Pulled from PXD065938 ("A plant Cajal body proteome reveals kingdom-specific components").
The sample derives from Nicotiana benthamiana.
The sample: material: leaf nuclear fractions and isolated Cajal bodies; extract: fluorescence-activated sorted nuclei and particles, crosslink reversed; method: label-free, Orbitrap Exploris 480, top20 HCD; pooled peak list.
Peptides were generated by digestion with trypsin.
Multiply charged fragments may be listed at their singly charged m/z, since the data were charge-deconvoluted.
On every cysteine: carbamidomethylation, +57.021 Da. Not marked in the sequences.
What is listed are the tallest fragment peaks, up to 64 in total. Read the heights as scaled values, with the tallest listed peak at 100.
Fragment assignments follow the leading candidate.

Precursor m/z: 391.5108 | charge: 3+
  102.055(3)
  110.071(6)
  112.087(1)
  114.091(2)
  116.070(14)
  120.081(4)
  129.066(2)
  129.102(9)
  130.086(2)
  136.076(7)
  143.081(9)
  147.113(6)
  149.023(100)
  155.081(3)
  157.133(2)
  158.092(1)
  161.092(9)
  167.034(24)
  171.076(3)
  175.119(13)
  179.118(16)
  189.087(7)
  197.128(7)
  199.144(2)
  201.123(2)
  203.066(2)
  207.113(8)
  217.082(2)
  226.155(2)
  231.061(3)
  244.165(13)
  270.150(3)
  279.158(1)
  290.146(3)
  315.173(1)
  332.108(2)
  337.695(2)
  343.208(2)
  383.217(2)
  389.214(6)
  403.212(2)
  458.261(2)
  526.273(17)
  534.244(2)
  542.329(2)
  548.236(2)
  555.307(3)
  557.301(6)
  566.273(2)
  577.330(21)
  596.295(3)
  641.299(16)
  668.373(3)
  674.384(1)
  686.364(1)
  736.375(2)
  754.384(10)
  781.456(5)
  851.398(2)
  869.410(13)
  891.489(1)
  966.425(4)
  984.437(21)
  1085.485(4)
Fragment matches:
- 110.071: Imm-H
- 112.087: Imm-R-NH3
- 158.092: y1-NH3
- 161.092: a2
- 171.076: b2-H2O
- 175.119: y1
- 189.087: b2
- 290.146: y2
- 332.108: int. TDD
- 389.214: y3
- 526.273: y4
- 534.244: y9-H2O^2+
- 641.299: y5
- 736.375: y6-H2O
- 754.384: y6
- 851.398: y7-H2O
- 869.410: y7
- 966.425: y8-H2O
- 984.437: y8
- 1085.485: y9
Putative IDs:
1. STDDLDHVDR: high
Formula: C46H73N15O21
Calculated mass: 1171.5105 Da
Precursor mass error: +0.0 ppm
Share of listed intensity explained: 31%
Residues the ladder does not order: none